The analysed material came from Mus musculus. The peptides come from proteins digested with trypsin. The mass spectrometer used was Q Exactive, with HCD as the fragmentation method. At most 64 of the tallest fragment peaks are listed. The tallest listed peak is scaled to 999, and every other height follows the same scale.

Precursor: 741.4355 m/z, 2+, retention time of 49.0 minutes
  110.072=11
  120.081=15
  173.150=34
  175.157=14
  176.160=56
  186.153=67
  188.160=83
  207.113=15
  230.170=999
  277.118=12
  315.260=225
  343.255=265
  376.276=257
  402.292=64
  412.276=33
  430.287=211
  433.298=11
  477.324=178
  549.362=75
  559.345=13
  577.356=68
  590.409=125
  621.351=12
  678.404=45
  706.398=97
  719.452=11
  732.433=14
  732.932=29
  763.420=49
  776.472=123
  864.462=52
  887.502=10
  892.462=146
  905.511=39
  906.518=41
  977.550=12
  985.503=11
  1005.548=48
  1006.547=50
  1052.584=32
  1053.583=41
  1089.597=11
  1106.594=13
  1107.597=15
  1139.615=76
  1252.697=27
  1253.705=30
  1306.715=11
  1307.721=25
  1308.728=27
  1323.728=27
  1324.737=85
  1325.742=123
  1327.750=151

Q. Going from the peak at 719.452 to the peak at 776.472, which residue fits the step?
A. The match is glycine (G): gap 57.020, residue mass 57.021.

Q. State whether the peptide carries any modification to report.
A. Reportable modification: yes; a TMT 6/10/11-plex tag on the N-terminus and a TMT 6/10/11-plex tag on K9.

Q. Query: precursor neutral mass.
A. Take the m/z, subtract 1.00728, multiply what remains by 2, and you get 1480.856 Da.

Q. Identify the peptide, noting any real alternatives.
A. [+229.1629]-LSFEGELTK[+229.1629]
Estimated confidence: 0.99

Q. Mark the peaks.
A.
ion	m/z
intact tag	230.17
b1+	343.26
y1+	376.28
a1+	315.26
b2+	430.29
y2+	477.32
b6+	892.46
y3+	590.41
y5+	776.47
b4+	706.40
y8+	1139.62
a3+	549.36
b3+	577.36
a2+	402.29
a6+	864.46
b7+ M+1	1006.55
b5+	763.42
b7+	1005.55
a4+	678.40
y6+ M+1	906.52
y7+ M+1	1053.58
y6+	905.51
b2-H2O+	412.28
y7+	1052.58
imm(F)	120.08
b8+ M+1	1107.60
prec-H2O++	732.43
b8+	1106.59
b3-H2O+	559.35
a7+	977.55
internal FE	277.12
y4+	719.45
y6-H2O+	887.50

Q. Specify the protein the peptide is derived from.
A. Pigment epithelium-derived factor (Serpinf1, P97298), residues 318 to 326.